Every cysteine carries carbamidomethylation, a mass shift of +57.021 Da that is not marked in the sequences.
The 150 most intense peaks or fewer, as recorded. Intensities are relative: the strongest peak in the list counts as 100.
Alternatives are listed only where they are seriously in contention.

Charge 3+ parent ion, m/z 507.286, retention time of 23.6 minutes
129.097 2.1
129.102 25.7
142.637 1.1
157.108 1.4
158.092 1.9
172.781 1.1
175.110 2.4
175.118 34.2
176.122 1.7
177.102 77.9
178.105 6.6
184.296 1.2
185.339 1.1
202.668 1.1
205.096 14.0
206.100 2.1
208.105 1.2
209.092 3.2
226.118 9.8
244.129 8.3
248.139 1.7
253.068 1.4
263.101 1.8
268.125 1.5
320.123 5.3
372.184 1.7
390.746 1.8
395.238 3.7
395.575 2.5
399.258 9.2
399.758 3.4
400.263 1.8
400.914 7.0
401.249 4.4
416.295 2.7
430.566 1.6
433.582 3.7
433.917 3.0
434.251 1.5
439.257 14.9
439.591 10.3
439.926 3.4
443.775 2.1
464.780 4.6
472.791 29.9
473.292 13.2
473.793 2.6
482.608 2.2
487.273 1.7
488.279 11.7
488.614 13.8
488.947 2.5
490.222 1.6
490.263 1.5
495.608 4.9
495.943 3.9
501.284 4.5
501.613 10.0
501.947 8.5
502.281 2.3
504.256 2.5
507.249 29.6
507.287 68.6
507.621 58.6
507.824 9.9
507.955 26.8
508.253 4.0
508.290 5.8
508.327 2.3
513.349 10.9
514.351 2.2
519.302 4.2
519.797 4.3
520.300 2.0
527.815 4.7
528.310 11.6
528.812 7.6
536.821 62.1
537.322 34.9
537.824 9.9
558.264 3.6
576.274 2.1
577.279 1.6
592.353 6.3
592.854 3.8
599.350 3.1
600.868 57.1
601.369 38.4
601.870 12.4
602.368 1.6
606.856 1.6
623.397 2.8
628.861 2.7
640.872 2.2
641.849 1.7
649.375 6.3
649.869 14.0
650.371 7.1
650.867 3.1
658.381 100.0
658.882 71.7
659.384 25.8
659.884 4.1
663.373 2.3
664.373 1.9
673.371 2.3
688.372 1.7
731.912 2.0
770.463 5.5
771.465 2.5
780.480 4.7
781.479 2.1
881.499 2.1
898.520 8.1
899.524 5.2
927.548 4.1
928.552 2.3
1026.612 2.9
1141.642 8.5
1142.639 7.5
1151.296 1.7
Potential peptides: {"GFDKQFGARPLKR": 0.99}
Modifications: none; Molecular formula: C69H110N22O17; Calculated mass: 1518.8419 Da; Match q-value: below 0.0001; Taxon: Flavobacterium johnsoniae; Order taken from the database: G7-R9, L11-K12
Assignments:
y1-H2O: 157.11
y1-NH3: 158.09
y1: 175.12
y1 M+1: 176.12
a2: 177.10
a2 M+1: 178.11
b2: 205.10
b2 M+1: 206.10
int(DK): 244.13
int(FD): 263.10
b3: 320.12
int(DKQ): 372.18
y7-NH3^2: 390.75
y7^2: 399.26
y7^2 M+1: 399.76
y7^2 M+2: 400.26
y10^3: 400.91
y10^3 M+1: 401.25
y3: 416.30
y11^3: 439.26
y11^3 M+1: 439.59
y11^3 M+2: 439.93
y8^2: 472.79
y8^2 M+1: 473.29
y8^2 M+2: 473.79
y12^3: 488.28
y12^3 M+1: 488.61
y12^3 M+2: 488.95
prec-H2O^3: 501.28
prec-NH3^3: 501.61
prec-NH3^3 M+1: 501.95
prec-NH3^3 M+2: 502.28
b9^2: 504.26
prec^3: 507.29
prec^3 M+1: 507.62
prec^3 M+2: 507.96
prec^3 M+3: 508.29
y4: 513.35
y4 M+1: 514.35
y9-NH3^2: 528.31
y9-NH3^2 M+1: 528.81
y9^2: 536.82
y9^2 M+1: 537.32
y9^2 M+2: 537.82
b5-H2O: 558.26
b5: 576.27
b5 M+1: 577.28
y10-NH3^2: 592.35
y10-NH3^2 M+1: 592.85
y10^2: 600.87
y10^2 M+1: 601.37
y10^2 M+2: 601.87
y10^2 M+3: 602.37
y11-H2O^2: 649.38
y11-NH3^2: 649.87
y11-NH3^2 M+1: 650.37
y11-NH3^2 M+2: 650.87
y11^2: 658.38
y11^2 M+1: 658.88
y11^2 M+2: 659.38
y11^2 M+3: 659.88
b12^2: 673.37
y12^2: 731.91
y7-NH3: 780.48
y7-NH3 M+1: 781.48
y8-NH3: 927.55
y8-NH3 M+1: 928.55

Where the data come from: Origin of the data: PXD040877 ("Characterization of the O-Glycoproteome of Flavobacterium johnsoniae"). Sample: Flavobacterium johnsoniae UW101. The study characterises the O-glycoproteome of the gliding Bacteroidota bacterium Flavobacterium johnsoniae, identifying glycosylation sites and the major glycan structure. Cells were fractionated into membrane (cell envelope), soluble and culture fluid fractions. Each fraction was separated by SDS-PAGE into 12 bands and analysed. Sample details: strain: UW101; extract: SDS-PAGE gel bands, trypsin digest. Peptides were produced with trypsin as the protease. The experiment used Orbitrap Fusion Lumos as its mass spectrometer.